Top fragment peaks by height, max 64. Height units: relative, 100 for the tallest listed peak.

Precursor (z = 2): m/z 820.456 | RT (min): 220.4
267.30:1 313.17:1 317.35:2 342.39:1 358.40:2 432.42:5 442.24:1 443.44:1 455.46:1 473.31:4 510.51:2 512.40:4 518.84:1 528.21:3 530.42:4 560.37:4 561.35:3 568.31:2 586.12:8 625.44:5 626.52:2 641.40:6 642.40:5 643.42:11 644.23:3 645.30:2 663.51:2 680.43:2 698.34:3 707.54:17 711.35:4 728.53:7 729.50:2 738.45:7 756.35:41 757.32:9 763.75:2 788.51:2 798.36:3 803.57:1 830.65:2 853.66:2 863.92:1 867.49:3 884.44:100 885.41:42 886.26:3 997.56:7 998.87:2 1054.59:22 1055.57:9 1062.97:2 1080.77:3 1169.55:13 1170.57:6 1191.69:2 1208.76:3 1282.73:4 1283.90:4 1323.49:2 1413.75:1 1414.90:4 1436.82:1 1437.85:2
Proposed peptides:
- ILMLDGLPNLQDLGK (confidence 99%)
Elemental formula: C73H126N18O22S; Calculated monoisotopic mass: 1638.9015 Da; Residues the ladder does not order: P8-L10, D12-L13, G14-K15
Interpreted peaks:
* 432.42 = y4
* 560.37 = y5
* 586.12 = b5
* 625.44 = b6-H2O
* 626.52 = b6-H2O M+1
* 643.42 = b6
* 644.23 = b6 M+1
* 707.54 = y13^2
* 728.53 = a7
* 738.45 = b7-H2O
* 756.35 = b7
* 757.32 = b7 M+1
* 867.49 = y8-NH3
* 884.44 = y8
* 885.41 = y8 M+1
* 997.56 = y9
* 1054.59 = y10
* 1055.57 = y10 M+1
* 1080.77 = b10
* 1169.55 = y11
* 1170.57 = y11 M+1
* 1208.76 = b11
* 1282.73 = y12
* 1283.90 = y12 M+1
* 1436.82 = b13

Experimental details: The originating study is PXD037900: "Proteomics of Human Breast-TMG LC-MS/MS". Protease for the digest: trypsin. Acquired with CID fragmentation. Expect fragment mass errors of up to 0.5 m/z.